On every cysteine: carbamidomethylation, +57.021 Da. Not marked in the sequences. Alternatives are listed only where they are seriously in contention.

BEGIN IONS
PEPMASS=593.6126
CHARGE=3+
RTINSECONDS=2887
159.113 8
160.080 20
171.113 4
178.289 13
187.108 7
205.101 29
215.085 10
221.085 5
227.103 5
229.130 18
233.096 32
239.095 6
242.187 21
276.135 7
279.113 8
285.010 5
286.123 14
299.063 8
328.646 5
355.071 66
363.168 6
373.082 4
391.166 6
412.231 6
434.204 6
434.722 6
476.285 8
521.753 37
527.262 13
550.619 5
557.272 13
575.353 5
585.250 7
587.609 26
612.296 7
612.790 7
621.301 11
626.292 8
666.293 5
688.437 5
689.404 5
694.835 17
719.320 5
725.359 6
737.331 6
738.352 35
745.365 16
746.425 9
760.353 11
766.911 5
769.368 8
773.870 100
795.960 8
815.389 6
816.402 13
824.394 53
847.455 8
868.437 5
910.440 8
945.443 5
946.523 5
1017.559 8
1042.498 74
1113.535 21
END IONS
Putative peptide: MTASFQAPEAGFEHQK (0.99)
Modifications: none
Molecular formula: C78H115N21O25S
Share of listed intensity explained: 63%
Bonds covered: 11 of 15
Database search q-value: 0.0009
Specificity: one end was not made by the enzyme
Residues the ladder does not order: G11-E13, H14-K16
Matched peaks: 773.87 y14++, 1042.50 y9, 824.39 y15++, 521.75 y9++, 738.35 y13++, 233.10 b2, 205.10 a2, 587.61 prec-H2O+++, 1113.54 y10, 694.84 y12++, 745.37 y6, 286.12 b3-H2O, 816.40 y7, 557.27 y10++, 621.30 y11++, 215.09 b2-H2O, 612.30 y11-H2O++, 612.79 y11-NH3++, 276.14 a3, 815.39 y15-H2O++, 391.17 b4, 434.20 int. ASFQ, 363.17 a4, 412.23 y3, 737.33 b7, 227.10 int. PE, 666.29 b6, 945.44 y8, 719.32 b7-H2O

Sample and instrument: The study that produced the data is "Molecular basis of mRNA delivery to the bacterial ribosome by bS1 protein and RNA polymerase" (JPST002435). The sample was taken from Escherichia coli. The sample: fraction: peptide SEC fraction 10. enzyme=trypsin. MS/MS on Orbitrap Fusion Lumos, fragmentation by HCD.